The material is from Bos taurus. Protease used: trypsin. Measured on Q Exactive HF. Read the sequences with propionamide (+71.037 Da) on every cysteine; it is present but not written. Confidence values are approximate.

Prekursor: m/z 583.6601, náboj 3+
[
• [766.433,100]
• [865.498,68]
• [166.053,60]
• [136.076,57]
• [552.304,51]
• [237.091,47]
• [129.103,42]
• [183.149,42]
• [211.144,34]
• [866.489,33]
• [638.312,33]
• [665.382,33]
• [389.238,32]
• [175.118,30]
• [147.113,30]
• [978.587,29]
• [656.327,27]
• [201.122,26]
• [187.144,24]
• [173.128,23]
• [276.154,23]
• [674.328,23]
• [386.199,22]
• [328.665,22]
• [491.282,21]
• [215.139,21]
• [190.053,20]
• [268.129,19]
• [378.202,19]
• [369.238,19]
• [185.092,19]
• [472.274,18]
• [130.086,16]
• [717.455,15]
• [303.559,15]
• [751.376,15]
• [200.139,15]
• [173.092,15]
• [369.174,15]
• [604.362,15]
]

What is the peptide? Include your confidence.
PSTTLSSPLVTLYLEK 0.99

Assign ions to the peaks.
ion	m/z
y_1-H2O	129.103
y_1-NH3	130.086
imm(Y)	136.076
y_1	147.113
int(LS-CO)	173.128
int(PL-CO)	183.149
b_2	185.092
int(TL-CO)	187.144
int(LS)	201.122
int(PL)	211.144
int(TL)	215.139
b_3-H2O	268.129
y_2	276.154
b_4-H2O	369.174
int(TLY)	378.202
y_3	389.238
int(TLYL)	491.282
y_4	552.304
b_7-H2O	656.327
y_5	665.382
b_7	674.328
y_6	766.433
y_7	865.498
y_8	978.587

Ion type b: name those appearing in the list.
b2 and b7.

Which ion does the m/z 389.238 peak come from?
Identity of m/z 389.238: y_3 - the last 3 residues (LEK), charge 1+.